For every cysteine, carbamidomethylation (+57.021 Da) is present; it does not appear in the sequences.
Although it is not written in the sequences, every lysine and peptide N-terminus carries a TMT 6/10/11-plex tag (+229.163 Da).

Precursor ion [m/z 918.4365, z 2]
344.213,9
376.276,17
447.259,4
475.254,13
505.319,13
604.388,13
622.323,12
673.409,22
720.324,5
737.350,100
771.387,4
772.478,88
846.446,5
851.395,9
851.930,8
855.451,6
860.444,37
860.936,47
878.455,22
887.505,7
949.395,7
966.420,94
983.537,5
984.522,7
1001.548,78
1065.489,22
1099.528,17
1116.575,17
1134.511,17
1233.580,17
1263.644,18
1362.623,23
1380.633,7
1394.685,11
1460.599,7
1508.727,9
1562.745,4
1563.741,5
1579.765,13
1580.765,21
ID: NMFDNDVS(ph)VEK
Posterior probability: 0.99
PTMs: phosphorylation on S8 | Chemical formula: C70[13C]8H125N16[15N]2O28PS | Theoretical neutral mass: 1834.8578 Da | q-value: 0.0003 | Source protein: Myosin E, putative (PF3D7_0613900, C6KSY1) | Position in protein: 1589-1599 | Order not shown by the fragments: none
Assigned peaks:
344.213 b1+
376.276 y1+
447.259 a2+
475.254 b2+
505.319 y2+
604.388 y3+
622.323 b3+
673.409 y4-H3PO4+
720.324 b4-NH3+
737.350 b4+
771.387 y4+
772.478 y5-H3PO4+
851.395 b5+
887.505 y6-H3PO4+
949.395 b6-NH3+
966.420 b6+
1001.548 y7-H3PO4+
1065.489 b7+
1099.528 y7+
1116.575 y8-H3PO4+
1134.511 b8-H3PO4+
1233.580 b9-H3PO4+
1263.644 y9-H3PO4+
1362.623 b10-H3PO4+
1394.685 y10-H3PO4+
1460.599 b10+

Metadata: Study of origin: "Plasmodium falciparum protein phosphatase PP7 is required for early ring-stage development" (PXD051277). Source species: Plasmodium falciparum 3D7. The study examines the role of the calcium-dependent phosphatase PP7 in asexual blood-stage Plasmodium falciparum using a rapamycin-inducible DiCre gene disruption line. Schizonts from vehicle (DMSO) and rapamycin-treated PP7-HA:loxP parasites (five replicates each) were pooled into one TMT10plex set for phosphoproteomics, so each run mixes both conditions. Conditions of this sample: strain: 3D7 DiCre PP7-HA:loxP; material: schizonts (saponin-lysed parasite pellet); medium: RPMI 1640 with Albumax II in human erythrocytes; extract: SMOAC phosphopeptide enrichment, basic reversed-phase fractionation; tmt channels: vehicle (DMSO) vs rapamycin-induced PP7 disruption, 5 each; fraction: fraction 4. The enzyme used for digestion was trypsin. Note that the data were acquired on Orbitrap Eclipse with CID fragmentation.